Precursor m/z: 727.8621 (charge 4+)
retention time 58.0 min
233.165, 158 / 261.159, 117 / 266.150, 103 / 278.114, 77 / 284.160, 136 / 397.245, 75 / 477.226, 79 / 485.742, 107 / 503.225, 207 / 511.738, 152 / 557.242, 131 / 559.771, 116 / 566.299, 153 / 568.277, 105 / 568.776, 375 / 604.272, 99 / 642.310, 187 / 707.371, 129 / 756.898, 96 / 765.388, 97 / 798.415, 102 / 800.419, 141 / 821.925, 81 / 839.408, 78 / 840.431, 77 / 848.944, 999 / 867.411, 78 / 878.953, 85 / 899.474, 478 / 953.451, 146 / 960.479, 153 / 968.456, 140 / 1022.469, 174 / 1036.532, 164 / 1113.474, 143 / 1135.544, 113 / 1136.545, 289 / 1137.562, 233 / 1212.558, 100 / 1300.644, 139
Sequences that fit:
1. GGPVHIDYNC[Carbamidomethyl]VPSVIYTHPEVGWVGR [0.90]
Formula: C132H194N36O37S | Monoisotopic mass: 2907.4126 Da | Explained intensity: 58% | Backbone bonds with an ion: 11 of 25 | Protein's organism: Psylliodes chrysocephalus | Precursor neutral mass: 2907.419 Da | Order taken from the database: G1-Y8, P19-R26
Assigned peaks: 266.15 int VPS-H2O, 278.11 int YN, 284.16 int VPS, 397.25 int PSVI, 477.23 b9^2, 557.24 b10^2, 566.30 y15^3, 642.31 y11-NH3^2, 707.37 y12^2, 756.90 y13^2, 800.42 y14^2, 839.41 b8, 840.43 y15-NH3^2, 848.94 y15^2, 899.47 y8, 953.45 b9, 1036.53 y9, 1113.47 b10, 1137.56 y10, 1212.56 b11, 1300.64 y11

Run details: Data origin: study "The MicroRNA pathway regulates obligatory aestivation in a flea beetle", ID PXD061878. Taxonomy: Psylliodes chrysocephalus. Sample conditions: material: whole body, adult females (pool of 4). Protein digestion was performed with trypsin. MS/MS on Q Exactive, fragmentation by HCD.